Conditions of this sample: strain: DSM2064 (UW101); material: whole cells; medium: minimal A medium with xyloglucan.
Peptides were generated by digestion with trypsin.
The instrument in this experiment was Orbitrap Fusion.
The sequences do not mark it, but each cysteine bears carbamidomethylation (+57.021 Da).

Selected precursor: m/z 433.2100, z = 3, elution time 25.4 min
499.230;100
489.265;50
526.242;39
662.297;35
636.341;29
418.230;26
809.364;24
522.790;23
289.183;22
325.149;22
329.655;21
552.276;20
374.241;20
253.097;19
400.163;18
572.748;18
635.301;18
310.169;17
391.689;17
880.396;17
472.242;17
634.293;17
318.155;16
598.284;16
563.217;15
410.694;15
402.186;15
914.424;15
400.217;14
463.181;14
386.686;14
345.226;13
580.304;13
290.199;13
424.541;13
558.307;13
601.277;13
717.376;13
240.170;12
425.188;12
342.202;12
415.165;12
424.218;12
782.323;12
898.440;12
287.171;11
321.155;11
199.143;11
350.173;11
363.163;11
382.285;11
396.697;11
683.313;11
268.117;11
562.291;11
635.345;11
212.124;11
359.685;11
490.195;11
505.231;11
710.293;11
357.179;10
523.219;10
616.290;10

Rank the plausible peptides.
VFHDYFAEAAK
Reliability: confident, 99%

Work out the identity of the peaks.
  289.183 y3 +AAK
  418.230 y4 +E
  489.265 y5 +A
  636.341 y6 +F
  914.424 y8 +DY
  526.242 y9++ +H
  499.230 b4
  662.297 b5 +Y
  809.364 b6 +F
  880.396 b7 +A
  505.231 b8++ +E
  400.217 y4-H2O
  472.242 y5-NH3
  391.689 y7-NH3++
  400.163 int FHD

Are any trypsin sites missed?
None present.

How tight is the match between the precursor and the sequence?
Theoretical m/z 433.2119; mass error -4.4 ppm.